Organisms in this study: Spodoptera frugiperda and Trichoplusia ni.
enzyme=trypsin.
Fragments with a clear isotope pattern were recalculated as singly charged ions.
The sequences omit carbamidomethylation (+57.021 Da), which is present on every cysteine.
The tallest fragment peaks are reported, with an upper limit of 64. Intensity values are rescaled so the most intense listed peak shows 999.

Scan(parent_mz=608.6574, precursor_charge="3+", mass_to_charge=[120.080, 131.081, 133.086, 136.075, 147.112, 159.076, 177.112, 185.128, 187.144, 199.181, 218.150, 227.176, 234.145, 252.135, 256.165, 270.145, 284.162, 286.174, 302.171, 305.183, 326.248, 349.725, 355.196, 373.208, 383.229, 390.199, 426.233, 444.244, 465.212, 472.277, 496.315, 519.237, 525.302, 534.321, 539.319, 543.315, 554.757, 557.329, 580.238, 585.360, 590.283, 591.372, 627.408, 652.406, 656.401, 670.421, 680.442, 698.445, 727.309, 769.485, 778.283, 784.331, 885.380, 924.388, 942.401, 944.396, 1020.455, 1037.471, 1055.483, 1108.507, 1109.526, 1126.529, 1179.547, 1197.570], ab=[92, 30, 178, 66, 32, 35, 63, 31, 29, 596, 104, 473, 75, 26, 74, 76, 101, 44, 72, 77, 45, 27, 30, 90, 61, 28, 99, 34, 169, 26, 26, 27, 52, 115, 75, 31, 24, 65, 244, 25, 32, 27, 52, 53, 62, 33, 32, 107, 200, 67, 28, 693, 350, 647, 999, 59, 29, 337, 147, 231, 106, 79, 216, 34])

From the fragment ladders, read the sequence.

The neutral mass is 1822.950 Da for the 3+ precursor at m/z 608.6574.

Take water plus a proton (19.018) as the start and read the y series from the C-terminus:
y1 147.112: +128.094 = K
y2 234.145: +87.033 = S
y3 305.183: +71.038 = A
y4 465.212: +160.029 = C(+57.02)
y5 580.238: +115.026 = D
y6 727.309: +147.071 = F
y7 784.331: +57.022 = G
y8 885.380: +101.049 = T
y9 942.401: +57.021 = G
y10 1055.483: +113.082 = L/I
y11 1126.529: +71.046 = A
y12 1197.570: +71.041 = A
From: last y ion; to: whole peptide (MH+); difference: 626.39 = an open gap

From a start of one proton (1.007), the b ions read from the N-terminal end:
b2 227.176: +226.169 = maybe L/I + L/I
b3 326.248: +99.072 = V
b? 627.408: +301.160 = an open gap
b? 698.445: +71.037 = A
b? 769.485: +71.040 = A

Combined: <226.169>V<301.160>AALGTGFDCASK. These steps give only the mass of each gap. Read L as L or I.

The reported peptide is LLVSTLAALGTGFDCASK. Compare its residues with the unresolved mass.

LL accounts for the 226.169 gap (calc. 226.168).
STL accounts for the 301.160 gap (calc. 301.164).
The whole peptide comes to 1822.950 Da, against 1822.950 measured.

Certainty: very strong
Assignments: 120.080 is imm. F; 131.081 is internal-GT-CO; 147.112 is y1; 159.076 is internal-GT; 185.128 is internal-LA; 199.181 is a2; 227.176 is b2; 234.145 is y2; 256.165 is internal-LAA; 284.162 is internal-STL-H2O; 302.171 is internal-STL; 305.183 is y3; 326.248 is b3; 373.208 is internal-STLA; 465.212 is y4; 496.315 is b5-H2O; 519.237 is y10-H2O++; 554.757 is y11-H2O++; 580.238 is y5; 590.283 is y12-H2O++; 627.408 is b6; 680.442 is b7-H2O; 698.445 is b7; 727.309 is y6; 769.485 is b8; 784.331 is y7; 885.380 is y8; 924.388 is y9-H2O; 942.401 is y9; 1037.471 is y10-H2O; 1055.483 is y10; 1108.507 is y11-H2O; 1126.529 is y11; 1179.547 is y12-H2O; 1197.570 is y12